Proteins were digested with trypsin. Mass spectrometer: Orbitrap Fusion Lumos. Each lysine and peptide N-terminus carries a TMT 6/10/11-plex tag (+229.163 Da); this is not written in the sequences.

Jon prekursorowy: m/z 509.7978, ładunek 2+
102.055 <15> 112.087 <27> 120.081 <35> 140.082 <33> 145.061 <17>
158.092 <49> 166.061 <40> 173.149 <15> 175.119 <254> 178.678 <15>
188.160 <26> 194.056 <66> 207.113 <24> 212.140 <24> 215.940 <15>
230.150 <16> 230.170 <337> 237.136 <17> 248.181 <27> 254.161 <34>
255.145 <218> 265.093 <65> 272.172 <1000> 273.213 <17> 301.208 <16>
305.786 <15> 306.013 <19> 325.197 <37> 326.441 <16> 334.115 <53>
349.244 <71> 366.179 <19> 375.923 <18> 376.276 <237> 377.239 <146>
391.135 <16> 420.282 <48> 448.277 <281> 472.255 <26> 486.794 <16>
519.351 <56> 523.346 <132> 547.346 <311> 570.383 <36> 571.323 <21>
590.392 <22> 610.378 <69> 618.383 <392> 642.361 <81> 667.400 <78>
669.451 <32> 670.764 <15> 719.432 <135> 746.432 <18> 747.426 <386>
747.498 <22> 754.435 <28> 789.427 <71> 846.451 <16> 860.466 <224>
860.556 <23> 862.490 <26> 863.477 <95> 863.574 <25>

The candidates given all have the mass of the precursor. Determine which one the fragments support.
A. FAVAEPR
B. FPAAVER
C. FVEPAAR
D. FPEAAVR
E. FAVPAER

Choice A (FAVAEPR).

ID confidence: 99%
Fragment ions: 175.119 = y1, 272.172 = y2, 472.255 = y4, 571.323 = y5, 642.361 = y6, 377.239 = b1, 448.277 = b2, 547.346 = b3, 618.383 = b4, 747.426 = b5, 158.092 = y1-NH3, 254.161 = y2-H2O, 255.145 = y2-NH3, 349.244 = a1, 420.282 = a2, 519.351 = a3, 590.392 = a4, 719.432 = a5, 102.055 = imm(E), 112.087 = imm(R-NH3), 120.081 = imm(F), 230.170 = cleaved tag